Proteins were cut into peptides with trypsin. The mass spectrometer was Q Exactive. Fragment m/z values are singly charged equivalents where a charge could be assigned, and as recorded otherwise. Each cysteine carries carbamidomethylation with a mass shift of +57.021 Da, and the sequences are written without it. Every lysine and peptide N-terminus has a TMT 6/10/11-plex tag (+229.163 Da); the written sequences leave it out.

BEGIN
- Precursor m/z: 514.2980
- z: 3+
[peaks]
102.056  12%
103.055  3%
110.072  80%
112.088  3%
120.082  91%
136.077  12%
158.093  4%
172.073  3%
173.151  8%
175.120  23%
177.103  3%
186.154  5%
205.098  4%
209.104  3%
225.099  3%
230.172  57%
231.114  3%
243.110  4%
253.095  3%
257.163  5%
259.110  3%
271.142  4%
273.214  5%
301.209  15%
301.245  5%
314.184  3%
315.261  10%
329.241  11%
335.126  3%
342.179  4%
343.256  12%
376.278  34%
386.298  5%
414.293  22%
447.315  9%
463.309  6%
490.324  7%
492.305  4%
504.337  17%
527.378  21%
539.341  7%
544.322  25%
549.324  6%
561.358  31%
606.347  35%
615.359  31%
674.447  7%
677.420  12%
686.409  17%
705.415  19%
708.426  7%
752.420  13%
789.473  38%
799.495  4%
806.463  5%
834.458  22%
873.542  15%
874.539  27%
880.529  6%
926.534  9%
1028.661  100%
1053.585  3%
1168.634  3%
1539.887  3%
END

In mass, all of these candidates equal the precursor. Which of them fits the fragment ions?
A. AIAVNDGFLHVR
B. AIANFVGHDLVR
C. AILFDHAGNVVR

Option C, AILFDHAGNVVR.

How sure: near certain, 99%
Annotation: 110.072: immonium H, 112.088: immonium R-NH3, 120.082: immonium F, 158.093: y1-NH3, 172.073: internal-GN, 175.120: y1, 209.104: internal-HA, 225.099: internal-DH-CO, 230.172: whole tag, 243.110: internal-AGN, 253.095: internal-DH, 257.163: y2-NH3, 271.142: internal-GNV, 273.214: a1, 301.209: b1, 342.179: internal-AGNV, 386.298: a2, 414.293: b2, 527.378: b3, 544.322: y5, 615.359: y6, 674.447: b4, 752.420: y7, 789.473: b5, 926.534: b6, 1168.634: b9